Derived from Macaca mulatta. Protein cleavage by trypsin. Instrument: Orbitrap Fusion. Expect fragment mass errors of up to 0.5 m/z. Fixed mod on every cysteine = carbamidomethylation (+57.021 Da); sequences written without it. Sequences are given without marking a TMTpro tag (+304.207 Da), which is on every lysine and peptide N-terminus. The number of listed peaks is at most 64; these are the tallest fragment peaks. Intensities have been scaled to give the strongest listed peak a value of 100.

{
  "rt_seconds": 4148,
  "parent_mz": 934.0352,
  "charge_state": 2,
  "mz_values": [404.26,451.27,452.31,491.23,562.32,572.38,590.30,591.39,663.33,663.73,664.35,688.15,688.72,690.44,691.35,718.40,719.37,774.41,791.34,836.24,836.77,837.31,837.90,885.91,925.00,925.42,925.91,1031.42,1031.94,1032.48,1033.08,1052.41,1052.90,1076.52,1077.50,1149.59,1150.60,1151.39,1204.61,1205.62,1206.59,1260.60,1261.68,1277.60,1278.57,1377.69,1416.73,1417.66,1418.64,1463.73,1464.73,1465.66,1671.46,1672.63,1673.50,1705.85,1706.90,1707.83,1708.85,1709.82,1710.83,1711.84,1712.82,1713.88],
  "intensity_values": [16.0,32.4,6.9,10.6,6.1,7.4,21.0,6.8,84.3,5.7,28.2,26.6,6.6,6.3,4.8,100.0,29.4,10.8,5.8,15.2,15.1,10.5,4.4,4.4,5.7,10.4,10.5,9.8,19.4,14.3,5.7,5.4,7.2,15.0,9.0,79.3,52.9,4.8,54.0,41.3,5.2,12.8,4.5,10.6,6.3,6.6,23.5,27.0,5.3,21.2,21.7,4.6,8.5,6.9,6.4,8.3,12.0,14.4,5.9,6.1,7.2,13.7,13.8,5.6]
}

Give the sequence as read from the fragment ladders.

The precursor appears at m/z 934.0352 with charge 2+; its neutral mass is 1866.056 Da.

y-ion ladder, read starting at the C-terminus, from H2O plus a proton (19.018):
y1 451.27: +432.25 = K(+304.21)
y3 663.33: +212.06 = possibly D + P, or L/I + V (order not shown)
y4 791.34: +128.01 = Q
y6 1052.41: +261.07 = possibly C(+57.02) + T, or F + N, or M(+15.99) + N (order not shown)
y7 1149.59: +97.18 = P
y8 1277.60: +128.01 = Q
y(n) 1463.73: +186.13 = possibly W, or A + D, or E + G, or S + V (order not shown)
Subtracting the last y ion from MH+: 403.33 = V with the terminal +304.21

b series, read from the N-terminus, starting from a proton (1.007):
b1 404.26: +403.25 = V with the terminal +304.21
b2 491.23: +86.97 = S
b3 590.30: +99.07 = V
b4 718.40: +128.10 = Q
b(n) 1076.52: +358.12 = a stretch of undetermined residues
b(n) 1204.61: +128.09 = Q
b(n) 1416.73: +212.12 = possibly D + P, or L/I + V (order not shown)
Step from the final b ion to the whole peptide (MH+ - H2O): 432.32 = K(+304.21)

Combined: VSVQP<gap 261.07>Q<gap 212.12>K. These steps give only the mass of each gap.

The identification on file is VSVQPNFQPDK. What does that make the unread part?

NF weighs 261.111, for the gap of 261.07.
PD weighs 212.080, for the gap of 212.12.
Calculated mass 1866.050 Da; observed 1866.056 Da.

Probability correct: 99%
Peak labels:
mz,ion
404.26,b1
451.27,y1
452.31,y1 iso1
491.23,b2
562.32,a3
572.38,b3-18
590.30,b3
591.39,b3 iso1
663.33,y3
690.44,a4
718.40,b4
719.37,b4 iso1
774.41,y4-17
791.34,y4
925.00,p-18^2
1052.41,y6
1076.52,b7
1077.50,b7 iso1
1149.59,y7
1150.60,y7 iso1
1204.61,b8
1205.62,b8 iso1
1260.60,y8-17
1261.68,y8-17 iso1
1277.60,y8
1278.57,y8 iso1
1416.73,b10
1463.73,y10
1464.73,y10 iso1